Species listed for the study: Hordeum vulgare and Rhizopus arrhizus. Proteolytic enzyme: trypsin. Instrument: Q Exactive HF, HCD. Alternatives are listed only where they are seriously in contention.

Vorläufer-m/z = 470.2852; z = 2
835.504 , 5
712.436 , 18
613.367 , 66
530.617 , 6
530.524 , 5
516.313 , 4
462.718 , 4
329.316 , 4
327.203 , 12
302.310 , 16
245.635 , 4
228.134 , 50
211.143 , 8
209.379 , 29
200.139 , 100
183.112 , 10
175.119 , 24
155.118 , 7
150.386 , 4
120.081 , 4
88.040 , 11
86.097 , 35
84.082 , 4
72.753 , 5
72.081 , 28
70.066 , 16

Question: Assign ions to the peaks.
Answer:
  175.12 y1+ +R
  516.31 y4+ +LLD
  613.37 y5+ +P
  712.44 y6+ +V
  228.13 b2+ +NI
  327.20 b3+ +V
  200.14 a2+
  211.14 int PL
  70.07 P immonium
  72.08 V immonium
  86.10 L/I immonium
  88.04 D immonium

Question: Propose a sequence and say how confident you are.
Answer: NIVPLLDR
Certainty: fairly confident, 95%